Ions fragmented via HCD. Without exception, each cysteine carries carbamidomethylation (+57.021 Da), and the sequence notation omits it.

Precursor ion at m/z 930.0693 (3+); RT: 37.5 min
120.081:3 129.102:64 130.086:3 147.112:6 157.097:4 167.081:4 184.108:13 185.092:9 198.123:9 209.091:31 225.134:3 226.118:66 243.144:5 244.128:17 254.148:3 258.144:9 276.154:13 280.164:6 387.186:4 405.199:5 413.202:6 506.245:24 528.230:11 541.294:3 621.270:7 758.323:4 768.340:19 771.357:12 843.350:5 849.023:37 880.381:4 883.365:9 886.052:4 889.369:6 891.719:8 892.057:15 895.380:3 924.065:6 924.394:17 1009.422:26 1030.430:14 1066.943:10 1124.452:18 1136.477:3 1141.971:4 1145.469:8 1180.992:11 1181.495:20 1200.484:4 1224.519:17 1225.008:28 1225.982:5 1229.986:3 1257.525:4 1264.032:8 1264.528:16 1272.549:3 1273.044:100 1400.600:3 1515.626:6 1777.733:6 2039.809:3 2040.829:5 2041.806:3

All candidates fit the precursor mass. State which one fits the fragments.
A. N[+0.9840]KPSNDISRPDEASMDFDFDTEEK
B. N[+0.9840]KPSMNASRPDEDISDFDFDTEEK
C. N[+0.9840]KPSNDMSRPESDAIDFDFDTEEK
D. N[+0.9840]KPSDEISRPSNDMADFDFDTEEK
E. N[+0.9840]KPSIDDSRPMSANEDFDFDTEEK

Option E. Matching b and y ions: 14 for A, 14 for B, 14 for C, 14 for D and 19 for E.

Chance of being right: 0.95
What each peak is: y1 +K 147.112, y2 +E 276.154, y3 +E 405.199, y4 +T 506.245, y5 +D 621.270, y6 +F 768.340, y7 +D 883.365, y8 +F 1030.430, y9 +D 1145.469, y17++ 1009.422, y18++ +D 1066.943, y19++ +D 1124.452, y20++ +I 1180.992, y21++ +S 1224.519, y22++ +P 1273.044, y22+++ 849.023, y23+++ +K 891.719, b2 +N[+0.9840]K 244.128, b5 +PSI 541.294, b7 +DD 771.357, b20++ 1141.971, y1-H2O 129.102, y1-NH3 130.086, y2-H2O 258.144, y3-H2O 387.186, y22-H2O++ 1264.032, y22-NH3++ 1264.528, b2-H2O 226.118, precursor-H2O+++ 924.065, precursor-NH3+++ 924.394, internal PS-CO 157.097, internal PS-H2O 167.081, internal PS 185.092, internal PSID 413.202, internal PSIDD 528.230, imm. F 120.081, y23+++ isotope 892.057, y20++ isotope 1181.495